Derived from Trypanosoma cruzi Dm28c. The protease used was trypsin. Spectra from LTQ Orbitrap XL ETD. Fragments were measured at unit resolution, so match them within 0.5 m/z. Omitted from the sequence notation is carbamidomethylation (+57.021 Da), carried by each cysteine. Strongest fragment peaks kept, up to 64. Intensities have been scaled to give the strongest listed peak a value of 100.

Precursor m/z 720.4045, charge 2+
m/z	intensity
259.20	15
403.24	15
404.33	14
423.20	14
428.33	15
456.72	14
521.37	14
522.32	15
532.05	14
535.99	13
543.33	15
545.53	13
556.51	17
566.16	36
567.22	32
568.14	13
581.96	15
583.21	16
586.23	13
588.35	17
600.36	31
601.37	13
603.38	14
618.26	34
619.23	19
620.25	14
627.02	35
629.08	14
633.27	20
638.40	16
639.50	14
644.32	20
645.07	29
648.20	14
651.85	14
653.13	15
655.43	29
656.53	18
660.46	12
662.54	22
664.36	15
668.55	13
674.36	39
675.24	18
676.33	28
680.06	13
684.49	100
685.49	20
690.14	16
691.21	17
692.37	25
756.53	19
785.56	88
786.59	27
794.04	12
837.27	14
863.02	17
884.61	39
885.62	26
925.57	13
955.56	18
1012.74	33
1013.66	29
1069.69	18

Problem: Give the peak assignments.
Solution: 428.33 [b5] | 638.40 [b7-17] | 655.43 [b7] | 684.49 [y5] | 685.49 [y5 13C] | 756.53 [b8] | 785.56 [y6] | 786.59 [y6 13C] | 884.61 [y7] | 885.62 [y7 13C] | 1012.74 [y8]

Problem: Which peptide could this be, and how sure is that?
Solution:
1. DAGALQVTPWLLR - 99%

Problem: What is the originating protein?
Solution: Dynein axonemal intermediate chain 4 (TCDM_07165, V5BJK6), residues 258 to 270.

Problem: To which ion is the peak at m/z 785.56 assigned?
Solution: The signal at m/z 785.56 corresponds to y6, namely the last 6 residues (TPWLLR), charge 1+.